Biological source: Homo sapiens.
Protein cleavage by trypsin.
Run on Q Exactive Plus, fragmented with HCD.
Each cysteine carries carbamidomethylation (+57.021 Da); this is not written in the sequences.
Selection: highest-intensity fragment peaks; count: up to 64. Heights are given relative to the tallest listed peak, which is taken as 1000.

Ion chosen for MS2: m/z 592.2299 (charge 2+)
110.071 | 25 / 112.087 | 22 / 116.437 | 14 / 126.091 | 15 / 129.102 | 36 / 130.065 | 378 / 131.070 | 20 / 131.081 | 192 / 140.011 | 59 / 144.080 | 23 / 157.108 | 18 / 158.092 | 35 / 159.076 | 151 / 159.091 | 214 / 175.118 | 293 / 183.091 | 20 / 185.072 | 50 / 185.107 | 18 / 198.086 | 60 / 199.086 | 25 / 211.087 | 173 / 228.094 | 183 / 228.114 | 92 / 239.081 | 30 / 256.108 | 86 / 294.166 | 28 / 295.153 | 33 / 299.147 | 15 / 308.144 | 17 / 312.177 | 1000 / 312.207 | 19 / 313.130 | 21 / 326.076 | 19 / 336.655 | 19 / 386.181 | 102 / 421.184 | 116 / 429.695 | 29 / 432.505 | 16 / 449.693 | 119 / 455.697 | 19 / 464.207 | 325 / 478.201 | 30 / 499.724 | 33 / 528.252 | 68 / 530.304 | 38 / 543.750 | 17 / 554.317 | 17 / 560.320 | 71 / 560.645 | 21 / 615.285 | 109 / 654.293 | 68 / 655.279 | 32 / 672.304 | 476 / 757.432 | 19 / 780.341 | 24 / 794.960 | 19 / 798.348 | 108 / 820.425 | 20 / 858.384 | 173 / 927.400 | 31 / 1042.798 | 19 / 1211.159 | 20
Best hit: SAS(+79.97)WGSTDHR [near certain]
Formula: C45H67N16O20P; Explained intensity: 67%; Cleavages seen: 7 of 9; From protein: Protein FAM117A (FAM117A, Q9C073); Measured neutral mass: 1182.445 Da; Order not shown by the fragments: S1-A2, T7-D8
Peak identities:
ion	m/z
y2	312.177
y6	672.304
y8-H3PO4++	464.207
y1	175.118
immonium W	159.091
a2	131.081
b3-H3PO4	228.094
y7	858.384
b2	159.076
y7-NH3++	421.184
y5	615.285
y4	528.252
y6-H2O	654.293
y1-NH3	158.092
y2-NH3	295.153
y9-H3PO4++	499.724
y6-NH3	655.279
y8-H3PO4	927.400
y7++	429.695
y2-H2O	294.166
immonium H	110.071
immonium R-NH3	112.087
y6++	336.655
b3	326.076
y1-H2O	157.108
y5++	308.144